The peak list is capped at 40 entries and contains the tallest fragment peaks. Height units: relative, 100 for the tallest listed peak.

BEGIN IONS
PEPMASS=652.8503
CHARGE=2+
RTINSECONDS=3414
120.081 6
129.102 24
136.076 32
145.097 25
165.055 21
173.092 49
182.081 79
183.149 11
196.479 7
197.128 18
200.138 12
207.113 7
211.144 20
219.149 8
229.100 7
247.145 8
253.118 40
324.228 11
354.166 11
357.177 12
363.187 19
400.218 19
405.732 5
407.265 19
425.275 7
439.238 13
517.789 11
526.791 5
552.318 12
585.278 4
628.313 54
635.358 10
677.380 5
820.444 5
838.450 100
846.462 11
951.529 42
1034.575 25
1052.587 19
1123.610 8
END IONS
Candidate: AKAEPMPLITAY (confidence 0.99)
Modified residues: none
Elemental formula: C60H97N13O17S
Source protein: DJ-1/PfpI domain-containing protein (SMACR_00892, A0A8S8ZPG9)
Protein's organism: Sordaria macrospora
Measured neutral mass: 1303.686 Da
Specificity: one end was not made by the enzyme
Residues whose order the peaks leave open: A1-K2, A3-E4, P5-M6
Fragment assignments: {"b(8)": 838.450, "y(1)": 182.081, "b(6)": 628.313, "internal TA": 173.092, "b(9)": 951.529, "y(2)": 253.118, "Y immonium": 136.076, "internal TA-CO": 145.097, "b(10)-H2O": 1034.575, "internal PL": 211.144, "b(4)": 400.218, "b(10)": 1052.587, "b(7)²⁺": 363.187, "internal PMPL": 439.238, "b(2)": 200.138, "internal PMPLI": 552.318, "internal PLI": 324.228, "b(10)-H2O²⁺": 517.789, "y(3)": 354.166, "internal PL-CO": 183.149, "b(11)": 1123.610, "internal PLIT": 425.275, "internal PM": 229.100, "y(6)": 677.380, "b(10)²⁺": 526.791, "b(8)-H2O": 820.444}

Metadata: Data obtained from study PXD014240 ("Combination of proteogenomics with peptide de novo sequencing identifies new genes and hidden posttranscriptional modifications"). Sample source (organism): Sordaria macrospora. Sample conditions: strain: R19027 (wild type); genotype: wild type; genome: PRJNA391581; material: mycelium; time: 7 days; medium: BMM liquid medium; method: trypsin digestion, pH 8. Enzyme used for proteolysis: trypsin.